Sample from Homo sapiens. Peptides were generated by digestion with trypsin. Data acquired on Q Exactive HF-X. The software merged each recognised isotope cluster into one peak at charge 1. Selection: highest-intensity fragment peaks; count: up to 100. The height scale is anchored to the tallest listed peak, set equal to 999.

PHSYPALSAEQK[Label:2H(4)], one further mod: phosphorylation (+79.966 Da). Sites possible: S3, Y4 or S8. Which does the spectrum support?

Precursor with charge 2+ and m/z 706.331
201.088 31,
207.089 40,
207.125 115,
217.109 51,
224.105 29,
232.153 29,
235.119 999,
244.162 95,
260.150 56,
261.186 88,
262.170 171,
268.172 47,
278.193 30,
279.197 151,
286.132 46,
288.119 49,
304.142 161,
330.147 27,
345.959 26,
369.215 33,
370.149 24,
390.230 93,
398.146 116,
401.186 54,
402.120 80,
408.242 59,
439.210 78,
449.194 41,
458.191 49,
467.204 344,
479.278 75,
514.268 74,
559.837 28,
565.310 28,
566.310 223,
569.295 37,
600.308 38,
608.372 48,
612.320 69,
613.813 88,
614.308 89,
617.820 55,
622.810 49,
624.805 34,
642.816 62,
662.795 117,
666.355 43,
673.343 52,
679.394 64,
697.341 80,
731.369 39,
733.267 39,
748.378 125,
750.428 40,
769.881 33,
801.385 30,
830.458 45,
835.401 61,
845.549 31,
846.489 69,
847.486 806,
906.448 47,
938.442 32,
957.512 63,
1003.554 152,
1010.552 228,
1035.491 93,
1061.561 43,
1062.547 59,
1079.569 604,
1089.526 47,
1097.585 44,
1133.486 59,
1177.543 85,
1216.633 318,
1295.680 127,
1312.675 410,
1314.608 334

Looking at b3 at 402.120 and y9 at 1010.552, the match is with S3, not with Y4. The signal assigned to y5 at 566.310, y8 at 847.486 and y9 at 1010.552 is compatible with S3 and not with S8. S3 is the site: PHS[Phospho]YPALSAEQK[Label:2H(4)].

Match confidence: 0.99
Assigned peaks: y2 = 279.20 | y3 = 408.24 | y4 = 479.28 | y5 = 566.31 | y6 = 679.39 | y7 = 750.43 | y8 = 847.49 | y9 = 1010.55 | y10 = 1177.54 | y11 = 1314.61 | b2 = 235.12 | b3 = 402.12 | b6 = 733.27 | b8++ = 467.20 | b10 = 1133.49 | y2-H2O = 261.19 | y2-NH3 = 262.17 | y3-H2O = 390.23 | y8-NH3 = 830.46 | y10-H3PO4 = 1079.57 | y11-H3PO4 = 1216.63 | b2-H2O = 217.11 | b3-H3PO4 = 304.14 | b7-H3PO4 = 748.38 | b8-H3PO4 = 835.40 | b8-H2O++ = 458.19 | b9-H3PO4 = 906.45 | b10-H3PO4 = 1035.49 | a2 = 207.13 | precursor-H2O++ = 697.34 | int. AE = 201.09 | int. SAE = 288.12 | int. PALS = 369.22 | int. PALSAE = 569.30